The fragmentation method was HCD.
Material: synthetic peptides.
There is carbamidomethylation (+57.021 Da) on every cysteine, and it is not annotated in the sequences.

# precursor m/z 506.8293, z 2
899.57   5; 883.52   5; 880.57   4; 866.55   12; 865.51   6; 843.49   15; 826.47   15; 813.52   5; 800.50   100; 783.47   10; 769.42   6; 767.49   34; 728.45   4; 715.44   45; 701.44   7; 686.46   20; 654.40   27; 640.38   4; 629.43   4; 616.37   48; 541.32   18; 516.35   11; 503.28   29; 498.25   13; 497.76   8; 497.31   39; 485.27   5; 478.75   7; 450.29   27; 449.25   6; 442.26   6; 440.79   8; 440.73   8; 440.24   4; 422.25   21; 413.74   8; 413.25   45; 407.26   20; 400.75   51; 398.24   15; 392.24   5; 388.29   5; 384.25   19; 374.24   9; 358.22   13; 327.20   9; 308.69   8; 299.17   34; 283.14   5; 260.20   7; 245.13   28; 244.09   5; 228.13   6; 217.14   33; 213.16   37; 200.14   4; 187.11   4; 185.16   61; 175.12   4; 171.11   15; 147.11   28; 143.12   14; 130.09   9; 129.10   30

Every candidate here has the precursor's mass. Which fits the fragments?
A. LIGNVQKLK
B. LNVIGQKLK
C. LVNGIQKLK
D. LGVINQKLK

C

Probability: 0.99
What each peak is: 147.11 -> y1 +K, 260.20 -> y2 +L, 388.29 -> y3 +K, 516.35 -> y4 +Q, 629.43 -> y5 +I, 686.46 -> y6 +G, 800.50 -> y7 +N, 400.75 -> y7(2+), 899.57 -> y8 +V, 450.29 -> y8(2+), 213.16 -> b2 +LV, 327.20 -> b3 +N, 497.31 -> b5 +GI, 866.55 -> b8 +QKL, 129.10 -> y1-18, 130.09 -> y1-17, 783.47 -> y7-17, 392.24 -> y7-17(2+), 185.16 -> a2, 299.17 -> int. GIQ